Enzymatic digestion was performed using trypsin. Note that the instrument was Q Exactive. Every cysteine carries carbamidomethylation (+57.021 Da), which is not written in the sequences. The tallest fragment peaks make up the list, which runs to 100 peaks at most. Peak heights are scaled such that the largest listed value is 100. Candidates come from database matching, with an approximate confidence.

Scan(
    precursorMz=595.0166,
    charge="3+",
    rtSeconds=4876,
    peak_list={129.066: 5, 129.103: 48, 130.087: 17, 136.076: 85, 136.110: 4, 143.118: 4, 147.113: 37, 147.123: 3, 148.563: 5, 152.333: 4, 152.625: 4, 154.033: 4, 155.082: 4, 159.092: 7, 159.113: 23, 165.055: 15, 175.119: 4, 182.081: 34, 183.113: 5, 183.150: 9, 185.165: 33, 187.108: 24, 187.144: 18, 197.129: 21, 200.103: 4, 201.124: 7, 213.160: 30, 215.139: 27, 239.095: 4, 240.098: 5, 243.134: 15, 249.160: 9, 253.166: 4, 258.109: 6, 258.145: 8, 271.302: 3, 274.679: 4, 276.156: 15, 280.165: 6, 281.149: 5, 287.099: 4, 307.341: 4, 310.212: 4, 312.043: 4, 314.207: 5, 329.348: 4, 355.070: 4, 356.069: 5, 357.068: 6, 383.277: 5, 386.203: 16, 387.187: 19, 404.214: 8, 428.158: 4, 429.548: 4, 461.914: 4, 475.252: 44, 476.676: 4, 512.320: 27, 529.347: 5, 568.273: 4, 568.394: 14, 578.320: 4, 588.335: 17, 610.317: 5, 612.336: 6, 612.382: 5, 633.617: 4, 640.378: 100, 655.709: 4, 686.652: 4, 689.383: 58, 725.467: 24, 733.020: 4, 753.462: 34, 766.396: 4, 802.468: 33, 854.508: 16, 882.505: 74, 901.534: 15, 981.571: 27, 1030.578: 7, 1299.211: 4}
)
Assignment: RLLEQIEVLTLAQEK (99%)
Modified residues: none
Theoretical neutral mass: 1782.0251 Da
Intensity explained: 68%
Bonds covered: 12 of 14
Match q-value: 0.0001
Precursor neutral mass: 1782.028 Da
Labelled peaks: 640.378: b5, 882.505: b7, 689.383: y6, 129.103: y1-H2O, 475.252: y4, 147.113: y1, 753.462: b6, 185.165: int. VL-CO, 802.468: y7, 213.160: int. VL, 215.139: int. LT, 981.571: b8, 512.320: b4, 725.467: a6, 197.129: int. LT-H2O, 387.187: y3-NH3, 187.144: int. LT-CO, 588.335: y5, 130.087: y1-NH3, 386.203: y3-H2O, 854.508: a7, 901.534: y8, 243.134: int. LE, 276.156: y2, 258.145: y2-H2O, 404.214: y3, 1030.578: y9, 258.109: int. EQ, 383.277: b3, 240.098: int. EQ-H2O, 612.382: a5, 314.207: int. VLT, 200.103: int. AQ, 253.166: b2-NH3